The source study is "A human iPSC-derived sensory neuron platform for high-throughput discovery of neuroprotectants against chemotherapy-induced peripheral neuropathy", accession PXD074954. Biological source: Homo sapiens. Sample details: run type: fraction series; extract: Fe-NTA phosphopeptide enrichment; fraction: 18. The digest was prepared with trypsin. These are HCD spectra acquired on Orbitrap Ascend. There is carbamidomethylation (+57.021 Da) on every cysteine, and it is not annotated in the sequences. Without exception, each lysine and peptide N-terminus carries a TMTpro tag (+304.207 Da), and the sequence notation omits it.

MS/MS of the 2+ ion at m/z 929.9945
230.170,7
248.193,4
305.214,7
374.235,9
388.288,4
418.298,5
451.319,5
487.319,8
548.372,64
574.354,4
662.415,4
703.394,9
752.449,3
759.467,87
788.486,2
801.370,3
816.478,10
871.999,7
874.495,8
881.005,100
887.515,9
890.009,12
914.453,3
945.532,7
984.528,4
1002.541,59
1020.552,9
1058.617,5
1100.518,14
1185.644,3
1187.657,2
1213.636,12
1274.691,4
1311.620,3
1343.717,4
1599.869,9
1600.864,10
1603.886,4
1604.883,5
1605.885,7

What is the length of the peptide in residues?
Residues: 11.

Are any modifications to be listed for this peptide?
Yes: phosphorylation on S1.

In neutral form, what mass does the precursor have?
Computed: 1857.974 Da. Method: (m/z − 1.00728) × 2.

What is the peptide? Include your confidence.
S[+79.9663]LSELADPNPK (confident)

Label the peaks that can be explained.
305.214 (intact tag), 451.319 (y1), 487.319 (b2-H3PO4), 548.372 (y2), 574.354 (b3-H3PO4), 662.415 (y3), 703.394 (b4-H3PO4), 759.467 (y4), 801.370 (b4), 816.478 (b5-H3PO4), 874.495 (y5), 881.005 (precursor-H3PO4 2+), 887.515 (b6-H3PO4), 914.453 (b5), 945.532 (y6), 1002.541 (b7-H3PO4), 1058.617 (y7), 1100.518 (b7), 1187.657 (y8), 1213.636 (b9-H3PO4), 1274.691 (y9), 1311.620 (b9)

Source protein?
PH and SEC7 domain-containing protein 1 (PSD, A5PKW4), residues 720 to 730.

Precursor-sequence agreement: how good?
The m/z calculates to 929.9940, so the error is +0.5 ppm.